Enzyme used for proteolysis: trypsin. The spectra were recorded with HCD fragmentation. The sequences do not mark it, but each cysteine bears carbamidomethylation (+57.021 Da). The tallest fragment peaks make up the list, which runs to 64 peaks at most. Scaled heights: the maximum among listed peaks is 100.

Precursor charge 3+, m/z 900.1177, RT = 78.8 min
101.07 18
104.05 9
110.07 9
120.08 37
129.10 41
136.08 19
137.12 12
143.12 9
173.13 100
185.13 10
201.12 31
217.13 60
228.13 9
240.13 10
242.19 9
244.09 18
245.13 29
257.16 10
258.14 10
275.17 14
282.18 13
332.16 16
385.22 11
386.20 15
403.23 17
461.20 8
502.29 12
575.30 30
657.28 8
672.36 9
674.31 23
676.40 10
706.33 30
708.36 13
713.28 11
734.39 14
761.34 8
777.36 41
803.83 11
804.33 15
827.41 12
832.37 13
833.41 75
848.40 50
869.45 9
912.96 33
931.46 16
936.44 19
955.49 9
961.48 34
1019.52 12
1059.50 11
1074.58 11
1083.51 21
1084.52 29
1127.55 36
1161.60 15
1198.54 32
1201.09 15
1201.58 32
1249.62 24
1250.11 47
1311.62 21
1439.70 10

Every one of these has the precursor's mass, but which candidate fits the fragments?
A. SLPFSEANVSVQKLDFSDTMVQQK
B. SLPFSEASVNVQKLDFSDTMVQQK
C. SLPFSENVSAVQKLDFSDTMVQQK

SLPFSENVSAVQKLDFSDTMVQQK (C). Counting the matched b and y ions gives 14 for A, 14 for B and 16 for C.

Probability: 99%
Peak annotations:
101.07 Q immonium
104.05 M immonium
120.08 F immonium
129.10 y1-H2O
173.13 a2
201.12 b2
257.16 y2-H2O
258.14 y2-NH3
275.17 y2
332.16 PFS internal
385.22 y3-H2O
386.20 y3-NH3
403.23 y3
461.20 PFSE internal
502.29 y4
674.31 PFSENV internal
734.39 y6
832.37 y7-NH3
833.41 y22(3+)
869.45 y15(2+)
912.96 y16(2+)
936.44 y8
1019.52 y18(2+)
1083.51 y9
1127.55 y20(2+)
1198.54 y10
1201.09 y21(2+)
1201.58 y21(2+) iso1
1249.62 y22(2+)
1311.62 y11
1439.70 y12